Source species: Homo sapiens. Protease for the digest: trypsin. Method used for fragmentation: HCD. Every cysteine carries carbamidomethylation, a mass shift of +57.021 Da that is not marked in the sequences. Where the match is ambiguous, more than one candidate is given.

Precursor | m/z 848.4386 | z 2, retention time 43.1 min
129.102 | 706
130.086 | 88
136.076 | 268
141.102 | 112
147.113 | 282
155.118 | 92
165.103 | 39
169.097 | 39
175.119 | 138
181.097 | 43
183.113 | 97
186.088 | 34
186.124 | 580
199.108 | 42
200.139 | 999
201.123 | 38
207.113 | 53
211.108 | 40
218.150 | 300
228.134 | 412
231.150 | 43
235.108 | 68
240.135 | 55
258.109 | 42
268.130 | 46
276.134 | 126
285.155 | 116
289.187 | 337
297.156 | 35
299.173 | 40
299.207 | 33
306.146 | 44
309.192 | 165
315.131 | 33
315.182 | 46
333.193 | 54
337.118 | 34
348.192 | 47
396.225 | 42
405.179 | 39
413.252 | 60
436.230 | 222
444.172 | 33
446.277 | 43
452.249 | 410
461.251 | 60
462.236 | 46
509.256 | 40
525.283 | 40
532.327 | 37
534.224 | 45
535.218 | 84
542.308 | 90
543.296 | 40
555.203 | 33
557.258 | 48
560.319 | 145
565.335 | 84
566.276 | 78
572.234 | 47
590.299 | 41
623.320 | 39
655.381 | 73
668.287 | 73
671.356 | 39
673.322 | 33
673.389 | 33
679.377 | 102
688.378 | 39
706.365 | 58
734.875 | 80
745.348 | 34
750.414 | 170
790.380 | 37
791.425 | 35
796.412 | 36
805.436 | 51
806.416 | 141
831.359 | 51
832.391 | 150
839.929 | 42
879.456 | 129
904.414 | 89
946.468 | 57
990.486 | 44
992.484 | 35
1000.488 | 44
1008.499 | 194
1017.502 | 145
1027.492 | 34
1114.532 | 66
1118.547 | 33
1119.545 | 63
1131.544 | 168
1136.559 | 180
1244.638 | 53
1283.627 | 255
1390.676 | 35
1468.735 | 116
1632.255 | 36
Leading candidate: NIGKFQEEANIYAAK
Assignment confidence: good
Alternative assignments: NIGKFQEEANLYAAK, speculative
I/L variants: identical fragment masses.
PTMs: none | Elemental formula: C76H118N20O24 | Monoisotopic mass: 1694.8628 Da | Error: -0.1 ppm | Observed mass: 1694.863 Da | Residues whose order the peaks leave open: N1-I2
Peaks accounted for, taking the likeliest candidate:
y1 147.113
y2 218.150
y3 289.187
y4 452.249
y5 565.335
y6 679.377
y7 750.414
y8 879.456
y9 1008.499
y10 1136.559
y11 1283.627
y12^2 706.365
y13 1468.735
y13^2 734.875
b2 228.134
b3 285.155
b4 413.252
b5 560.319
b6 688.378
b8 946.468
b9 1017.502
b9^2 509.256
b10 1131.544
b10^2 566.276
b11 1244.638
y1-H2O 129.102
y1-NH3 130.086
y2-NH3 201.123
y9-H2O 990.486
y10-H2O 1118.547
b2-NH3 211.108
b3-NH3 268.130
b4-NH3 396.225
b5-H2O 542.308
b5-NH3 543.296
b6-NH3 671.356
b12-NH3 1390.676
a2 200.139
a5 532.327
precursor-NH3^2 839.929
AN internal 186.088
GK internal 186.124
YA-CO internal 207.113
YA internal 235.108
QE internal 258.109
FQ internal 276.134
ANI internal 299.173
IGK internal 299.207
YAA internal 306.146
EAN internal 315.131
GKF internal 333.193
IYA internal 348.192
FQE internal 405.179
EEAN internal 444.172
IGKF internal 446.277
GKFQ internal 461.251
ANIY internal 462.236
imm. Y 136.076